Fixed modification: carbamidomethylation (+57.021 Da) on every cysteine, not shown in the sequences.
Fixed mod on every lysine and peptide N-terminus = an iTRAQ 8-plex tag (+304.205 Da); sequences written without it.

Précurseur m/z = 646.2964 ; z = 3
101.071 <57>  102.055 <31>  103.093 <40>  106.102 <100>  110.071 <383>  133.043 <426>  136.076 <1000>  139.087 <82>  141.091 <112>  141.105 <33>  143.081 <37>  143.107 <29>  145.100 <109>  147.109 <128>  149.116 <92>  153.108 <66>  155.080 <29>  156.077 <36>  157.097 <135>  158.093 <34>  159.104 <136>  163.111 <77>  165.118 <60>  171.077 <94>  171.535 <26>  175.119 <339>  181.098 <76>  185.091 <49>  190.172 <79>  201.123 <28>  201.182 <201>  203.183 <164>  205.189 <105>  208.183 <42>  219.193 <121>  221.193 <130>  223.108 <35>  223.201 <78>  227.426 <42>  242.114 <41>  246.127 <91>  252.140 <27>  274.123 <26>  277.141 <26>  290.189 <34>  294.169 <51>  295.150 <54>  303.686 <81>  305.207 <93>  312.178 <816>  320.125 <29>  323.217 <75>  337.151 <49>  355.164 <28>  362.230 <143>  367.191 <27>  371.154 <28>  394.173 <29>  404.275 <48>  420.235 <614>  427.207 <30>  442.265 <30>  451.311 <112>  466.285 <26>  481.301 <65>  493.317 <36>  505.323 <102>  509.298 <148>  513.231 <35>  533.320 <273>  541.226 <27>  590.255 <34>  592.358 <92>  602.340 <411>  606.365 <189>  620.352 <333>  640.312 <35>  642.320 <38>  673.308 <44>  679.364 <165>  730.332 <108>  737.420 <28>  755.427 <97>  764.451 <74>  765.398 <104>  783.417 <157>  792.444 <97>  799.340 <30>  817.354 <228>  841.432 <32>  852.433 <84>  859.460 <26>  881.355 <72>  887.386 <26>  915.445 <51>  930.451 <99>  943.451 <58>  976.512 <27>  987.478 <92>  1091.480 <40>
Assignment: DLSYCLSGM(+15.99)YDHR
Conf.: 99%
Next best: -
Modified residues: oxidation on M9 | Elemental formula: C75[13C]7H125N22[15N]O27S2 | Backbone bonds with an ion: 9 of 12 | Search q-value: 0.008 | Precursor neutral mass: 1935.867 Da | Residues whose order the peaks leave open: S7-Y10
Peak labels:
Imm-H: 110.071
Imm-C(cam): 133.043
Imm-Y: 136.076
y1-NH3: 158.093
y1: 175.119
int. LS: 201.123
int. CL-CO: 246.127
int. CL: 274.123
y2-H2O: 294.169
y2-NH3: 295.150
y2: 312.178
b1: 420.235
y3: 427.207
a2: 505.323
b2: 533.320
a3: 592.358
b3-H2O: 602.340
b3: 620.352
y5-CH4SO: 673.308
a4: 755.427
b4-H2O: 765.398
b4: 783.417
y7-CH4SO: 817.354
y7: 881.355
b5: 943.451

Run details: Sample species: Capra hircus. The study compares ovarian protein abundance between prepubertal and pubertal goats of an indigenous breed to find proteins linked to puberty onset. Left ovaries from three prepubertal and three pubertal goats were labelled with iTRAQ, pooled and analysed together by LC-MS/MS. Recorded for this sample: strain: Anhui white goat; material: ovary; itraq mix: prepubertal and pubertal ovaries. Proteolysis was carried out with trypsin. Spectra from Q Exactive HF.